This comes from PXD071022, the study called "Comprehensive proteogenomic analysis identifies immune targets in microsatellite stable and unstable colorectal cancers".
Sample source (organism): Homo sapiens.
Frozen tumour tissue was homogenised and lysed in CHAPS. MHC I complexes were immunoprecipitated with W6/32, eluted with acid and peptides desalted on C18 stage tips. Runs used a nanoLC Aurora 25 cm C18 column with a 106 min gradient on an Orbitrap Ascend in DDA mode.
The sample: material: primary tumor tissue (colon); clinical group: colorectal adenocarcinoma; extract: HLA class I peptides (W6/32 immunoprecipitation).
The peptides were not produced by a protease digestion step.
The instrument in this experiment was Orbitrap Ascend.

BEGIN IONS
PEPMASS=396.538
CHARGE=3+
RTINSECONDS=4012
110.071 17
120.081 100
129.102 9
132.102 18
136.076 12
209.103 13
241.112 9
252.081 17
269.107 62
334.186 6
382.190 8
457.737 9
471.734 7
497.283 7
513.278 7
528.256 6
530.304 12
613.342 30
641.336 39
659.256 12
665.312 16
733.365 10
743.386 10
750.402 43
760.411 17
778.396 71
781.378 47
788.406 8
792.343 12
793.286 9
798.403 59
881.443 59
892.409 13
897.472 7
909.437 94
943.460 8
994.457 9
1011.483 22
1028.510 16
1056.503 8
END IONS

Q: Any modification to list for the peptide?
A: No, nothing to report.

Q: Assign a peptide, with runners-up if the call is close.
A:
1. MHLDRQQFL (confidence 0.99)

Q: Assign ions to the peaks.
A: 110.07 = immonium H, 120.08 = immonium F, 132.10 = y_1, 241.11 = a_2, 269.11 = b_2, 382.19 = b_3, 513.28 = int(LDRQ), 528.26 = int(DRQQ), 781.38 = b_6, 788.41 = y_6-H2O, 881.44 = a_7, 892.41 = b_7-NH3, 909.44 = b_7, 1028.51 = a_8, 1056.50 = b_8

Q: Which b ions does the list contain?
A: b2, b3, b6, b7 and b8.

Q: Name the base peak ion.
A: For m/z 120.081, the assignment is immonium F: the immonium ion of phenylalanine.